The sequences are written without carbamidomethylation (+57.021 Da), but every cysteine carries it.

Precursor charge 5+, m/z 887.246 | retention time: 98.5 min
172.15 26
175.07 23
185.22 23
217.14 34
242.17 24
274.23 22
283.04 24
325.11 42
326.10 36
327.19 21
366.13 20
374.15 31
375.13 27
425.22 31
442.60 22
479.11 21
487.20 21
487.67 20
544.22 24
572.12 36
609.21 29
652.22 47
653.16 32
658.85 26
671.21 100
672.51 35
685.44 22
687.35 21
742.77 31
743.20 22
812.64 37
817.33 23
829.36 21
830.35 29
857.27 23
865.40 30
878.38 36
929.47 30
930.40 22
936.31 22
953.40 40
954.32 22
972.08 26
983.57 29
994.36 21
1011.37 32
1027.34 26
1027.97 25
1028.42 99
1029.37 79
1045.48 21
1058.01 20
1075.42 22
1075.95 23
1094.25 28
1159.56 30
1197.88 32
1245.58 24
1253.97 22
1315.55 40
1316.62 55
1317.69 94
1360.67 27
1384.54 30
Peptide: HTDAFVPGQPFELQFLVLENEYQVFVNNKPICQFAHR, 0.90
Molecular formula: C205H299N53O56S
Monoisotopic mass: 4431.1899 Da
Share of listed intensity explained: 32%
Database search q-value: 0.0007
Neutral mass: 4431.194 Da
Cleavage: one end was not made by the enzyme
Marked peaks:
* 175.07 = y1+
* 1028.42 = y8+
* 1384.54 = y11+
* 865.40 = y14++
* 929.47 = y15++
* 1075.42 = y17++
* 1253.97 = y20++
* 1360.67 = y34+++
* 425.22 = b4+
* 572.12 = b5+
* 671.21 = b6+
* 953.40 = b9+
* 366.13 = y3-NH3+
* 936.31 = b9-NH3+
* 544.22 = a5+
* 954.32 = b9+ isotope
* 1029.37 = y8+ isotope

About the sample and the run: Proteolysis was carried out with trypsin. Fragmentation was carried out by HCD. Fragments were measured at unit resolution, so match them within 0.5 m/z.